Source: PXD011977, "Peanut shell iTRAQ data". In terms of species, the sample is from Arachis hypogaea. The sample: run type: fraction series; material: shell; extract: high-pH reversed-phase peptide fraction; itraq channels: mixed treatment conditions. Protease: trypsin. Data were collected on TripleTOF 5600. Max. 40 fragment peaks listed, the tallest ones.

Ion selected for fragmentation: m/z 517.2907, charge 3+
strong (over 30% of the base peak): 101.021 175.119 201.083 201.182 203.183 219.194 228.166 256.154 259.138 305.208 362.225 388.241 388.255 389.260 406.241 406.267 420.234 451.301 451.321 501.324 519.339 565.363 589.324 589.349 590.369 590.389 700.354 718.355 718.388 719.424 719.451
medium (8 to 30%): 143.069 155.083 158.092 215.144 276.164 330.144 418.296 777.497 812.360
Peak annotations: y1 +R = 175.12, y2 +T = 276.16, y3 +L = 389.26, y5 +AE = 589.32, y6 +E = 718.39, b1 +[iTRAQ8plex]-T = 406.27, b2 +I = 519.34, b3 +A = 590.39, b4 +E = 719.42, y1-NH3 = 158.09, y2-NH3 = 259.14, y6-H2O = 700.35, b2-H2O = 501.32, int(AE) = 201.08, tag ion = 305.21
First choice: [iTRAQ8plex]-TIAELEAELTR
Confidence: 99%
Mods: an iTRAQ 8-plex tag on the N-terminus; Chemical formula: C60[13C]7H116N17[15N]O23; Precursor mass error: -10.5 ppm; Bonds covered: 9 of 10; Precursor neutral mass: 1548.850 Da; Stretches of unproven order: A7-E8